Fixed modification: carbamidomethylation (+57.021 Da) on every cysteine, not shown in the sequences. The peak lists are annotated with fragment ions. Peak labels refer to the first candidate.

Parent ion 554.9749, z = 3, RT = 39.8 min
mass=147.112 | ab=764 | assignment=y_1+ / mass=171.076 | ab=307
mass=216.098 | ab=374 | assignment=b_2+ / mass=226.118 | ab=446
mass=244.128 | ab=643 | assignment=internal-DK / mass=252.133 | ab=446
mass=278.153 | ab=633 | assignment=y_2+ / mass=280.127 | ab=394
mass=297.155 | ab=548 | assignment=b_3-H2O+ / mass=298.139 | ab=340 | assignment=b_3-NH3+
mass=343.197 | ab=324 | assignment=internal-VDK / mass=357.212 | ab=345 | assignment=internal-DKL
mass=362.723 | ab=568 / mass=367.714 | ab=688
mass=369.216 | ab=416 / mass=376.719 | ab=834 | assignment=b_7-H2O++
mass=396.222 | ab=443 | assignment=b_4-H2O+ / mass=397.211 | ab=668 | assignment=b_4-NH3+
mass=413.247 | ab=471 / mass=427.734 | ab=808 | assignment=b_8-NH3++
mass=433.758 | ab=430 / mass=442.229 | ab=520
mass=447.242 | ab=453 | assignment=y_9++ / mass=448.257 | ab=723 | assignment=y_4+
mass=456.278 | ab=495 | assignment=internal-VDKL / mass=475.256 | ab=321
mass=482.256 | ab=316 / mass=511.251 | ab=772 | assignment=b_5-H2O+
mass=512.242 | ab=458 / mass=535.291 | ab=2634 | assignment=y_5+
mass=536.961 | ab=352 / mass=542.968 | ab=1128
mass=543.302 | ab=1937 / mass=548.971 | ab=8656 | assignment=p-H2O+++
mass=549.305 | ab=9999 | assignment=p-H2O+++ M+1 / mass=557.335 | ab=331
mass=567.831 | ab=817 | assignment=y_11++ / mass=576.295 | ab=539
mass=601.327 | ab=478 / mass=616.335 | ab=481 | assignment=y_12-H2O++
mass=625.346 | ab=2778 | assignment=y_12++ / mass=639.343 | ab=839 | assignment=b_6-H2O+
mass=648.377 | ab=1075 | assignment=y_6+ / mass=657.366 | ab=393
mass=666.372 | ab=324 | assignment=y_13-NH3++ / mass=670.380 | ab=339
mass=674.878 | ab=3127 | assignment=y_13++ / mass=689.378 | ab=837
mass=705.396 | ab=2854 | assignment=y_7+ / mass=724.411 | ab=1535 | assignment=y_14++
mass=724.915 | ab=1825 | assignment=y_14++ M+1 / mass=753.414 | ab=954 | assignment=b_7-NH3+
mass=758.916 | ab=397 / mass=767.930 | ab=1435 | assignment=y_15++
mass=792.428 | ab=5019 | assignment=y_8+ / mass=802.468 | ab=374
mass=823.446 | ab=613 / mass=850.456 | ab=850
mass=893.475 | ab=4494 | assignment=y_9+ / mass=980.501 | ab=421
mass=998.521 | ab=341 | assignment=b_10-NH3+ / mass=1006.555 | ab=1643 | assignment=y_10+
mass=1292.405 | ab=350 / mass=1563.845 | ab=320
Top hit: QSVVDKLTSGLSGLMK (high)
Formula: C71H127N19O24S
Theoretical neutral mass: 1661.9022 Da
Precursor mass error: +0.4 ppm
Share of listed intensity explained: 80%
Bond coverage: 14 of 15
Protein match: Dihydrolipoyl dehydrogenase (lpdG, A0A0D8FY79)
Species: Ferrimicrobium acidiphilum
Order not fixed by the main ion series: G13-L14

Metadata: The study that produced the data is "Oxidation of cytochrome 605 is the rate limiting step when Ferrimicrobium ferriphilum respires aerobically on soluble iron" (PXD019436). Organism: Ferrimicrobium acidiphilum DSM 19497. Sample conditions: strain: DSM 19497; material: cells. Proteins were proteolysed with trypsin. How were the spectra acquired? On Orbitrap Fusion, using HCD.